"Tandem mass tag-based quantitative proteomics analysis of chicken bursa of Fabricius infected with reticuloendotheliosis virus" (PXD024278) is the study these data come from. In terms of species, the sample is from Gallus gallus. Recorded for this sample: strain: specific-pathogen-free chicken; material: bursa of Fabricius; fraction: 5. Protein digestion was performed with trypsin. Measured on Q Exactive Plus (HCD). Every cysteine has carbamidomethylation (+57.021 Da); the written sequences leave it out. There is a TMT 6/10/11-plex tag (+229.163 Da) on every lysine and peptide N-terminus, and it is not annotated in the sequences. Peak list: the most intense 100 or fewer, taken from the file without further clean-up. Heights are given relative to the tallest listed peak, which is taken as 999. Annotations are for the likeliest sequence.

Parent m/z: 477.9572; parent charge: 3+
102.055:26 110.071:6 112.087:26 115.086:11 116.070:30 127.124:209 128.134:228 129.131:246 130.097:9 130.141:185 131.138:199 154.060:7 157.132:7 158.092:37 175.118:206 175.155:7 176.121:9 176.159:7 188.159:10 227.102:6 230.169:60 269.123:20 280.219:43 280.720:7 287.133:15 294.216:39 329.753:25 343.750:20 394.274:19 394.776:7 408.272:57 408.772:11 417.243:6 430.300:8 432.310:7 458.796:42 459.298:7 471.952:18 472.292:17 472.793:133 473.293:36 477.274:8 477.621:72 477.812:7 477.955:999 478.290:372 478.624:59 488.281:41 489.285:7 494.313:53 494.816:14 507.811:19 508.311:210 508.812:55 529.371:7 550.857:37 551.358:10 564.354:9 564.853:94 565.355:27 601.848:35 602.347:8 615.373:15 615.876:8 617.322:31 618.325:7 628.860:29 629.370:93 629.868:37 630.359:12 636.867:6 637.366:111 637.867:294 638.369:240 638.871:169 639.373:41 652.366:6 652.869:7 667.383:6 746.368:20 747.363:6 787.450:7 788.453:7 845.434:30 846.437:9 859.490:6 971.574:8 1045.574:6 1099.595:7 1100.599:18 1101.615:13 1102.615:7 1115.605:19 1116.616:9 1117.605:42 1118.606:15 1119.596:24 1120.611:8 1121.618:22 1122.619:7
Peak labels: 175.118 -> y1 +R | 417.243 -> y3 +LE | 488.281 -> y4 +A | 617.322 -> y5 +E | 845.434 -> y7 +DI | 294.216 -> b1++ +K | 408.272 -> b3++ +DI | 472.793 -> b4++ +E | 508.311 -> b5++ +A | 564.853 -> b6++ +L | 629.370 -> b7++ +E | 158.092 -> y1-NH3 | 287.133 -> y2-NH3 | 471.952 -> prec-H2O+++ | 477.955 -> prec+++ | 102.055 -> imm(E) | 112.087 -> imm(R-NH3) | 230.169 -> cleaved tag | 127.124 -> reporter ion | 128.134 -> reporter ion | 129.131 -> reporter ion | 130.141 -> reporter ion | 131.138 -> reporter ion | 176.121 -> y1 isotope | 408.772 -> b3++ isotope | 473.293 -> b4++ isotope | 478.290 -> prec+++ isotope | 478.624 -> prec+++ 2nd isotope | 489.285 -> y4 isotope | 508.812 -> b5++ isotope | 565.355 -> b6++ isotope | 618.325 -> y5 isotope | 629.868 -> b7++ isotope | 846.437 -> y7 isotope
Possible sequences:
  KDIEALER (confident)
Modified residues: only the fixed ones; Calculated mass: 1430.8499 Da; Error: -0.1 ppm; Intensity explained: 68%; Backbone bonds with an ion: 6 of 7; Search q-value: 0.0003; Observed mass: 1430.850 Da; Order taken from the database: D2-I3